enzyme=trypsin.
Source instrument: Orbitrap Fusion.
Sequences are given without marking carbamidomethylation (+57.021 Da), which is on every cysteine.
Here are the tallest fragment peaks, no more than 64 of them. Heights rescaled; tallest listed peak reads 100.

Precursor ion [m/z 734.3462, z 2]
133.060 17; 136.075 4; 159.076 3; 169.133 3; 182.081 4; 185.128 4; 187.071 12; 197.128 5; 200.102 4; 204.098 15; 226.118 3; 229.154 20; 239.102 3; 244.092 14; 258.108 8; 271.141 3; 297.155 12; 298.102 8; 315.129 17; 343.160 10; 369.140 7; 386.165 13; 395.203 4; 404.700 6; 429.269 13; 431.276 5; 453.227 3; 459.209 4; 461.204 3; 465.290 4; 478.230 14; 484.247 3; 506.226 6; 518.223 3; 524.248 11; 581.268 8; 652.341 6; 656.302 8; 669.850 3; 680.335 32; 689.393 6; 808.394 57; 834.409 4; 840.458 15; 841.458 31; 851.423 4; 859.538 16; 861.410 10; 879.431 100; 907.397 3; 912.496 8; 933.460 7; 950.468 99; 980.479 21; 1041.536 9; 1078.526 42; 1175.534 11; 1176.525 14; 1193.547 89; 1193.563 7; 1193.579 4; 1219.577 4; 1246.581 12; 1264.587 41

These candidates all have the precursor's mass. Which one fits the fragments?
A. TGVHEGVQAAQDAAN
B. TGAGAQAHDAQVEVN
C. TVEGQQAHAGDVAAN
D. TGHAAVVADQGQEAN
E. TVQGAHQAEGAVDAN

A, namely TGVHEGVQAAQDAAN.

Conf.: 0.99
Fragment ions: b9 = 879.431; b10 = 950.468; b12 = 1193.547; b8 = 808.394; b11 = 1078.526; b13 = 1264.587; b7 = 680.335; internal AQD = 315.129; y1 = 133.060; y2 = 204.098; b12-NH3 = 1176.525; internal QD = 244.092; internal AAQD = 386.165; y2-NH3 = 187.071; b13-H2O = 1246.581; b5 = 524.248; b12-H2O = 1175.534; y3-NH3 = 258.108; b6 = 581.268; a7 = 652.341; b8 2+ = 404.700; internal QA = 200.102; b4 = 395.203; b2 = 159.076; internal QAA = 271.141; y5 = 518.223